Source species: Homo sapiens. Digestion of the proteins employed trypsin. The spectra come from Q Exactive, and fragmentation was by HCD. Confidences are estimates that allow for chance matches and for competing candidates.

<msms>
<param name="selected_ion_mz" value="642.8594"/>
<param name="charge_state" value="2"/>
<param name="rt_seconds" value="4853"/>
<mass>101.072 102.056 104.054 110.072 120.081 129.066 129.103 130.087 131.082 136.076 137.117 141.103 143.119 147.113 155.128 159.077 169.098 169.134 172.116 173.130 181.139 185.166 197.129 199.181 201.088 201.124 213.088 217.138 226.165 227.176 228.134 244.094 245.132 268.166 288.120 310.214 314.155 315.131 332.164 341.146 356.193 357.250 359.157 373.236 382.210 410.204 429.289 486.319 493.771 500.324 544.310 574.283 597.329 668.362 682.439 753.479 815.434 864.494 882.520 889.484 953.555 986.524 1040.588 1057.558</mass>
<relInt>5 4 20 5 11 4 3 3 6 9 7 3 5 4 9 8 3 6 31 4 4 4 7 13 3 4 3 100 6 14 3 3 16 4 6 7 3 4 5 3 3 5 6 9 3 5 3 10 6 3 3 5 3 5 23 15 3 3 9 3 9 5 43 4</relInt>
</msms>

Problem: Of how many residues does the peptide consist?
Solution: 12 residues in total.

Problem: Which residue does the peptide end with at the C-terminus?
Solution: Residue: lysine (K).

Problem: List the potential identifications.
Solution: MISAEAPVLFAK(+8), probability 99%

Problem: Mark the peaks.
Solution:
mz,ion
102.056,immonium E
104.054,immonium M
120.081,immonium F
131.082,int(SA-CO)
137.117,y1-H2O
141.103,int(AP-CO)
155.128,y1
159.077,int(SA)
169.098,int(AP)
169.134,int(PV-CO)
173.130,int(IS-CO)
197.129,int(PV)
201.088,int(AE)
201.124,int(IS)
217.138,a2
226.165,y2
245.132,b2
268.166,int(APV)
288.120,int(SAE)
310.214,int(PVL)
314.155,b3-H2O
332.164,b3
359.157,int(SAEA)
373.236,y3
486.319,y4
682.439,y6
753.479,y7
882.520,y8
953.555,y9
1040.588,y10

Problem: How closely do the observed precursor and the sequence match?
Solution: Referenced to the computed m/z of 642.8592, the error is +0.3 ppm.

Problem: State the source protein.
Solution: Nuclear transcription factor Y subunit gamma (NFYC, Q13952), residues 60 to 71.

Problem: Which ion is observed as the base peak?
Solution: Ion a2 is the peak at m/z 217.138: the first 2 residues (MI), charge 1+, minus CO.

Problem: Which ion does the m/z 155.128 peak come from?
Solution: Ion: y1. m/z: 155.128. Corresponds to the last residue (K), charge 1+.